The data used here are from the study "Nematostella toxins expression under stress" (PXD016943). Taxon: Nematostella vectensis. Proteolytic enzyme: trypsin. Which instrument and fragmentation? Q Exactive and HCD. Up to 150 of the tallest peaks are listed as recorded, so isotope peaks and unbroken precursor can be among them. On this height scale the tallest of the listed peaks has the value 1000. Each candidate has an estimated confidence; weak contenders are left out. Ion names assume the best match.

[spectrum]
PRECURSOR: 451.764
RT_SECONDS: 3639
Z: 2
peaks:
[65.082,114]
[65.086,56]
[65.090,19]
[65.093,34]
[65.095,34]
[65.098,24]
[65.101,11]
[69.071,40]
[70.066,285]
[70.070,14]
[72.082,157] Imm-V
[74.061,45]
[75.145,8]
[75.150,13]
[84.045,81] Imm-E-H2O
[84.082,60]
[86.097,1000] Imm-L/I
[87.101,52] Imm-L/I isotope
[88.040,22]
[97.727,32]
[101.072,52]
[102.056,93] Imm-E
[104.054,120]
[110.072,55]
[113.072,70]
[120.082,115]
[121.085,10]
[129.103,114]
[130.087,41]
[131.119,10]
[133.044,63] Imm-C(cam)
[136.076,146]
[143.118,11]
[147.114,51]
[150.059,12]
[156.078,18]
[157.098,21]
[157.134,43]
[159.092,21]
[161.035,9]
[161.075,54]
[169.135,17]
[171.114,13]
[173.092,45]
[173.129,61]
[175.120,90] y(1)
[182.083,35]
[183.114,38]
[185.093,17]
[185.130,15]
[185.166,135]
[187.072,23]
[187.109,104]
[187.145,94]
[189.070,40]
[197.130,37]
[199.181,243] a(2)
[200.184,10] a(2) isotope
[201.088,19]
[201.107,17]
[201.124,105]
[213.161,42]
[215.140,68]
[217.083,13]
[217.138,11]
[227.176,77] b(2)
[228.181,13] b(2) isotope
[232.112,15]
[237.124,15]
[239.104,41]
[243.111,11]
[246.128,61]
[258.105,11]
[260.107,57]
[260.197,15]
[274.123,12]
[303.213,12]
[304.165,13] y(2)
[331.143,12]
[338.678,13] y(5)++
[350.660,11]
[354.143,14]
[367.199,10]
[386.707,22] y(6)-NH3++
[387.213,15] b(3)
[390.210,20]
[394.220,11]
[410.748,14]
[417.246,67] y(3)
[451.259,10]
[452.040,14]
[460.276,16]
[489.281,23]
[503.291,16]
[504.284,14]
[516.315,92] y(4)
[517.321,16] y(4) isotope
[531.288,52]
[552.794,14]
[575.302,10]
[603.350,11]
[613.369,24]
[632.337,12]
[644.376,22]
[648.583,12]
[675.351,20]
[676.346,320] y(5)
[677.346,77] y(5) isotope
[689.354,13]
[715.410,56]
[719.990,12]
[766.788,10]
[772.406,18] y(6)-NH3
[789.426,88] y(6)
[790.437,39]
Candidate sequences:
1) ILC[Carbamidomethyl]VIER, probability 98%
Elemental formula: C39H71N11O11S; Cleavages seen: 6 of 6; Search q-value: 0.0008; From protein: Gasdermin pore forming domain-containing protein (NEMVEDRAFT_v1g248453, A7T146); Protein positions: 34-40; Taxon: Nematostella vectensis; Neutral mass: 901.513 Da